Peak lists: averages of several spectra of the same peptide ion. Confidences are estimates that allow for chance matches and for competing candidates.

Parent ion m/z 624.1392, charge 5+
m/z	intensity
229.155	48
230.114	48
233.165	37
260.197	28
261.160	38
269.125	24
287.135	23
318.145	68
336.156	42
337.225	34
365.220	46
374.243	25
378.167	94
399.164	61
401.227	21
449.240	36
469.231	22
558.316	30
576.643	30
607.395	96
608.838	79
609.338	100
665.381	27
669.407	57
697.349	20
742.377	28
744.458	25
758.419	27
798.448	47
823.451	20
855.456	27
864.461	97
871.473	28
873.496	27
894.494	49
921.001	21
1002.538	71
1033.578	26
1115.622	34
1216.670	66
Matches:
  STFLLDSLGTQILPDWLTIEEHPHLLK (0.99)
PTMs: none
Molecular formula: C145H226N34O42
Intensity explained: 67%
Bond coverage: 13 of 26
Assigned peaks:
230.11  int(TQ)
233.17  int(FL-CO)
260.20  y2
261.16  int(FL)
269.13  int(GTQ-H2O)
287.14  int(GTQ)
318.15  b3-H2O
336.16  b3
374.24  int(FLL)
399.16  int(PDW)
449.24  b4
558.32  y9(2+)
576.64  y14(3+)
607.40  y5
608.84  y10(2+)
609.34  y10(2+) iso1
665.38  y11(2+)
744.46  y6
758.42  y12(2+)
864.46  y14(2+)
873.50  y7
921.00  y15(2+)
1002.54  y8
1115.62  y9
1216.67  y10

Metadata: Biological source: Escherichia coli. These are HCD spectra.